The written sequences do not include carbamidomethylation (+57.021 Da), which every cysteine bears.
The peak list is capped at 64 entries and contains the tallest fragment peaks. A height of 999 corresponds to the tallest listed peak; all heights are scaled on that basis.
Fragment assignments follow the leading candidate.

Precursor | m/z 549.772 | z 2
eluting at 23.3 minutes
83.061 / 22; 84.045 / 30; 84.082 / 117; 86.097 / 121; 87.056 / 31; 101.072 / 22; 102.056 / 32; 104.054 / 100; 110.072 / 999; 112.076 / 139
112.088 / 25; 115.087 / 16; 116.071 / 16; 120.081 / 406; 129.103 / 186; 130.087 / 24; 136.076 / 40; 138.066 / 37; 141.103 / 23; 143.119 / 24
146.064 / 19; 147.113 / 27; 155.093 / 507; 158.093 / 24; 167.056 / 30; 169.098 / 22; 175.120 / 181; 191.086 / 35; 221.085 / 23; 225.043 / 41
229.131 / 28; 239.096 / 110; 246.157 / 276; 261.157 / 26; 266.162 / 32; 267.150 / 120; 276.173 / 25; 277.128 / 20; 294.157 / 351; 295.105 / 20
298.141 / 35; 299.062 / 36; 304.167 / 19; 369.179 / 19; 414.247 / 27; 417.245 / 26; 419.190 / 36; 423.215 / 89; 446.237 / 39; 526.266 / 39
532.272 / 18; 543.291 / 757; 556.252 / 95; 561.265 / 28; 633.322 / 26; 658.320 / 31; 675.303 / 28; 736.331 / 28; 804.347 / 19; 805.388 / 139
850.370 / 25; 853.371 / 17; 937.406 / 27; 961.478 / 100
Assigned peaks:
* 175.120 = y1
* 246.157 = y2
* 446.237 = y4
* 543.291 = y5
* 658.320 = y6
* 805.388 = y7
* 961.478 = y8
* 294.157 = b2
* 556.252 = b4
* 158.093 = y1-NH3
* 229.131 = y2-NH3
* 526.266 = y5-NH3
* 277.128 = b2-NH3
* 423.215 = b3-H2O
* 266.162 = a2
* 141.103 = int(PA-CO)
* 169.098 = int(PA)
* 276.173 = int(K(+27.99)F-CO)
* 298.141 = int(PAE)
* 304.167 = int(K(+27.99)F)
* 369.179 = int(PAEA)
* 84.045 = imm(E-H2O)
* 102.056 = imm(E)
* 110.072 = imm(H)
* 112.088 = imm(R-NH3)
* 120.081 = imm(F)
Likeliest peptide: HK(+27.99)FDPAEAR
Probability: 90%
Alternatives: none close
Modifications: formylation on K2
Elemental formula: C48H71N15O15
Theoretical neutral mass: 1097.5254 Da
Explained intensity: 64%
Cleavages seen: 7 of 8
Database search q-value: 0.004
Observed mass: 1097.529 Da

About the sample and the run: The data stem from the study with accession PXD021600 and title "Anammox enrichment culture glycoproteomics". Organisms in this study: Candidatus Kuenenia stuttgartensis and Candidatus Brocadia sapporoensis. Conditions of this sample: material: enrichment culture biomass. Proteins were cut into peptides with trypsin. Spectra from Q Exactive, fragmentation method HCD.